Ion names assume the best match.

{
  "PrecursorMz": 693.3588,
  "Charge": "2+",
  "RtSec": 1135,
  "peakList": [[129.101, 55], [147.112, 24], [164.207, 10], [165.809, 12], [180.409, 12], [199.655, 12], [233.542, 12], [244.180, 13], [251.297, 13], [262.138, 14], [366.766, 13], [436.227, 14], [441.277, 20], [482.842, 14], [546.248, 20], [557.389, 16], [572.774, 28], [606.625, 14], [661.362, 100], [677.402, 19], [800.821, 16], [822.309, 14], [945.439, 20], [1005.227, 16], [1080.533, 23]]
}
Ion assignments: [(147.112, "y1 +K"), (262.138, "y2 +D"), (945.439, "y8"), (572.774, "y11++ +GAA"), (441.277, "b5"), (677.402, "b7 +HV"), (129.101, "y1-H2O"), (546.248, "y5-CH4SO"), (1080.533, "y11-CH4SO"), (661.362, "parent-CH4SO++")]
Best match: KLGAAHVVNSM(ox)DK (prob. 90%)
Modifications: oxidation on M11
Mass error: -7.4 ppm
Explained intensity: 62%
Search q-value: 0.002
Protein match: alcohol dehydrogenase (Fjoh_4167, A5FC99)
Residues: 210-222
Residues whose order the peaks leave open: K1-L2, G3-A5, H6-V7, V8-M11

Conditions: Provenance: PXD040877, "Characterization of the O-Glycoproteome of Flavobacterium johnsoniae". The biological source of the sample is Flavobacterium johnsoniae UW101. The sample: strain: UW101; material: soluble fraction; extract: SDS-PAGE gel bands, trypsin digest. Proteins were digested with trypsin. MS used: Orbitrap Fusion Lumos.